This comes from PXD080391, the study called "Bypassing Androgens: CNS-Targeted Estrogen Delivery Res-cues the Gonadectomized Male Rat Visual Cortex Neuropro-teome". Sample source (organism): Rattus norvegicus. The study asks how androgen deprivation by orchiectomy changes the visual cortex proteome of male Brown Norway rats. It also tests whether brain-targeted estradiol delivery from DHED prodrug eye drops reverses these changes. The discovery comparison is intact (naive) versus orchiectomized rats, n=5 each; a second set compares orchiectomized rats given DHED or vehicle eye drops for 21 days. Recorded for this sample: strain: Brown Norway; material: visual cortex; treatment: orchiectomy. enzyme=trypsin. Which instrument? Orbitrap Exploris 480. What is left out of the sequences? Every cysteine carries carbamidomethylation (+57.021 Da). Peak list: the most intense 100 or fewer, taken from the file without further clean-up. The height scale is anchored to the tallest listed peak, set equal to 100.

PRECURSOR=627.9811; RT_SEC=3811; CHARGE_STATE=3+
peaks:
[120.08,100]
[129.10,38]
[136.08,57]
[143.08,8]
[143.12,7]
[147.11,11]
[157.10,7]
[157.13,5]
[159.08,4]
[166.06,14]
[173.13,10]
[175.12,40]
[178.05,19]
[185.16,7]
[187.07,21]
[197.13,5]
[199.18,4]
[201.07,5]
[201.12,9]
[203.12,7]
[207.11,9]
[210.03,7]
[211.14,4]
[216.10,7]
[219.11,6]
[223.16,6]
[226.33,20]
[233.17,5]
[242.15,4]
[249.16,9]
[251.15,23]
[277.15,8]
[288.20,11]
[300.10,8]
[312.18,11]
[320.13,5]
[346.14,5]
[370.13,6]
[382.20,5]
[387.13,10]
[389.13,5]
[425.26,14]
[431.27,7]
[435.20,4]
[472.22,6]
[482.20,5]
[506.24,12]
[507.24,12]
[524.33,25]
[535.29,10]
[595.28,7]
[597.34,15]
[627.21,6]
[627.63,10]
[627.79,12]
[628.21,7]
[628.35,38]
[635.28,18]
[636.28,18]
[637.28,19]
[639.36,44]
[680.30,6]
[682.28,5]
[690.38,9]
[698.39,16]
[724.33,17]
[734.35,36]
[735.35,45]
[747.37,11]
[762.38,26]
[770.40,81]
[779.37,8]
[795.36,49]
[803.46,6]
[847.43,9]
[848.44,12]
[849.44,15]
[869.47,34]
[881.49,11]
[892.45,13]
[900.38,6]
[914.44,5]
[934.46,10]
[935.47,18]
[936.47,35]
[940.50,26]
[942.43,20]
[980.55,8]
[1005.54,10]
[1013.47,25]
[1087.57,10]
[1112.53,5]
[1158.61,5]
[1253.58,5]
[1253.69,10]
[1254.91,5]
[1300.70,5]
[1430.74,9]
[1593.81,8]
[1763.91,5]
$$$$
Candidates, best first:
- IHSQEEAFAVMDVLHR 99%
Elemental formula: C82H128N24O25S; Matched intensity: 38%; Order not fixed by the main ion series: I1-H2, S3-E5
Assigned peaks: 120.08 Imm-F, 175.12 y1, 223.16 a2, 251.15 b2, 312.18 y2, 346.14 int(VMD), 425.26 y3, 524.33 y4, 535.29 y9-H2O^2, 595.28 b5, 639.36 y5, 724.33 b6, 770.40 y6, 795.36 b7, 869.47 y7, 914.44 a8, 940.50 y8, 942.43 b8, 1013.47 b9, 1087.57 y9, 1112.53 b10, 1158.61 y10